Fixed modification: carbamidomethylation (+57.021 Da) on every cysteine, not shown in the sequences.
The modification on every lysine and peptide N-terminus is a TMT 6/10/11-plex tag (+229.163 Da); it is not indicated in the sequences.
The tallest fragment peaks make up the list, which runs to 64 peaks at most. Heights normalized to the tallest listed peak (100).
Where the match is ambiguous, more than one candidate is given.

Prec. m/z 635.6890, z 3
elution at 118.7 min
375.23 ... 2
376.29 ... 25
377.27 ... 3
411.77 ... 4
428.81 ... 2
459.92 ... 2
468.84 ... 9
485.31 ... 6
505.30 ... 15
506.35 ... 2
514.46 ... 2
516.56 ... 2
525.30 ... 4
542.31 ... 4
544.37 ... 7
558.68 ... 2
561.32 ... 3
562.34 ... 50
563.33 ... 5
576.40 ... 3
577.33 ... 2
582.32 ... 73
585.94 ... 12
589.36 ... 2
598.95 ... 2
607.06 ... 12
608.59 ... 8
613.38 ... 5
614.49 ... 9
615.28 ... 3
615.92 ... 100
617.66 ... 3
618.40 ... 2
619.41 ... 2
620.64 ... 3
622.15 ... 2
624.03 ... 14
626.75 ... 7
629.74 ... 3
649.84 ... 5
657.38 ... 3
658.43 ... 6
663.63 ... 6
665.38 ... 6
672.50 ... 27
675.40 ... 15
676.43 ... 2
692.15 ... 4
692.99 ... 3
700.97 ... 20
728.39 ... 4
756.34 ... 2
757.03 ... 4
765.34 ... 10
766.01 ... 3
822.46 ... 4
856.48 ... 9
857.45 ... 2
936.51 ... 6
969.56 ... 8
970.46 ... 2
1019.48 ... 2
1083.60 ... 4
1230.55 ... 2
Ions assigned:
376.29	y1
505.30	y2
562.34	y3
675.40	y4
822.46	y5
411.77	y5++
936.51	y6
468.84	y6++
525.30	y7++
613.38	b4
728.39	b5
856.48	b6
428.81	b6++
969.56	b7
485.31	b7++
1083.60	b8
542.31	b8++
1230.55	b9
615.92	b9++
672.50	b10++
700.97	b11++
765.34	b12++
544.37	y3-H2O
657.38	y4-H2O
658.43	y4-NH3
607.06	b9-H2O++
377.27	y1 isotope
506.35	y2 isotope
563.33	y3 isotope
676.43	y4 isotope
857.45	b6 isotope
970.46	b7 isotope
Candidates, best first:
#1 GLNVDQLNM[Oxidation]LGEK 99%
Modified residues: oxidation on M9 | Formula: C76[13C]8H143N19[15N]2O26S | Monoisotopic mass: 1904.0443 Da | Mass error: +0.5 ppm | Matched intensity: 66% | Bond coverage: 9 of 12 | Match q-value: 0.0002 | Protein's organism: Homo sapiens | Observed mass: 1904.045 Da | Stretches of unproven order: G1-V4

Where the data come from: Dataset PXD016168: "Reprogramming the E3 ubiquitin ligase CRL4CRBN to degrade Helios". Organism: Homo sapiens. Sample details: run type: fraction series; strain: Jurkat; material: cells; health: T-cell acute lymphoblastic leukemia cell line; time: 4 hours; tmt channels: vehicle (DMSO) x3, ALV1 1 µM, ALV2 1 µM; fraction: 1. Proteins were proteolysed with trypsin. Spectra were acquired by CID fragmentation; the instrument was Orbitrap Fusion Lumos. Low-resolution MS/MS; allow 0.5 m/z on fragment masses.